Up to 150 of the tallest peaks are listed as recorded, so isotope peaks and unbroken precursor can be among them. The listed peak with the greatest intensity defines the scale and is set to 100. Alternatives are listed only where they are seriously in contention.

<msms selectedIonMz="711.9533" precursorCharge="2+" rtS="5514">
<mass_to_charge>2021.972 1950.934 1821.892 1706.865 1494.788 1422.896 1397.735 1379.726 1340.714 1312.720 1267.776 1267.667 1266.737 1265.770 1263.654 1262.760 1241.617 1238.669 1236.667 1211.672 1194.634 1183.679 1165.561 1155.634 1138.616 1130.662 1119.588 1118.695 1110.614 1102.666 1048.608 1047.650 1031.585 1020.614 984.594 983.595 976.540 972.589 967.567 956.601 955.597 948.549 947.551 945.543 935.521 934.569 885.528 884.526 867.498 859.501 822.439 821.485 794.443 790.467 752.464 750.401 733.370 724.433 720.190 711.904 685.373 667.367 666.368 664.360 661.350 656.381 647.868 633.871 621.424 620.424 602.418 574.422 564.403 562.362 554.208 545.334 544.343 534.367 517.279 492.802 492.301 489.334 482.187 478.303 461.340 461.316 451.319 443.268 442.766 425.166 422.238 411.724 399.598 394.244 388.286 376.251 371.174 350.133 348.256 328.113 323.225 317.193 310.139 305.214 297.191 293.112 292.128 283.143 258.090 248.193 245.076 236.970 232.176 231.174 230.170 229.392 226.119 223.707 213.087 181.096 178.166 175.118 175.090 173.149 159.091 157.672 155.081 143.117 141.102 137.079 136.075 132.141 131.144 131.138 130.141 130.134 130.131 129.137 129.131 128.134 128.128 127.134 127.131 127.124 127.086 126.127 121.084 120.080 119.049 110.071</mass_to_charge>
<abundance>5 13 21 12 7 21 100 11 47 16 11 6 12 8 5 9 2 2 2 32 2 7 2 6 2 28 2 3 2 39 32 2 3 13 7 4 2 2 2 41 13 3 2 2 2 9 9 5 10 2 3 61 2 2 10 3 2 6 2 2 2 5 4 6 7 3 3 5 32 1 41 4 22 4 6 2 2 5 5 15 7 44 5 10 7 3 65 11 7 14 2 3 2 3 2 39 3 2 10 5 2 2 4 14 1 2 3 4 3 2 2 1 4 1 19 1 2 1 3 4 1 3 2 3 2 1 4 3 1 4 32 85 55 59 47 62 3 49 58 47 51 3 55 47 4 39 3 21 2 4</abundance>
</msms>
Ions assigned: 451.32 [y1]; 564.40 [y2]; 724.43 [y3]; 821.49 [y4]; 934.57 [y5]; 1047.65 [y6]; 376.25 [b1]; 489.33 [b2]; 602.42 [b3]; 859.50 [b5]; 972.59 [b6]; 348.26 [a1]; 461.34 [a2]; 574.42 [a3]; 1422.90 [parent]; 371.17 [internal LPC[+57.0215]]; 305.21 [intact tag]; 126.13 [reporter]; 127.12 [reporter]; 127.13 [reporter]; 127.13 [reporter]; 128.13 [reporter]; 128.13 [reporter]; 129.13 [reporter]; 129.14 [reporter]; 130.13 [reporter]; 130.13 [reporter]; 130.14 [reporter]; 131.14 [reporter]; 131.14 [reporter]; 132.14 [reporter]
Possible identities:
1) [+304.2071]-AILPC[+57.0215]IK[+304.2071] | toss-up
2) [+304.2071]-AIIPC[+57.0215]IK[+304.2071] | toss-up
Precursor neutral mass: 1421.892 Da

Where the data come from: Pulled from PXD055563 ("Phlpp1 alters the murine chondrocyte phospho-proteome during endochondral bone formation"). Derived from Mus musculus. Sample details: material: chondrocytes; extract: total protein (unenriched); fraction: 10. Protease: trypsin. The mass spectrometer was Orbitrap Fusion Lumos.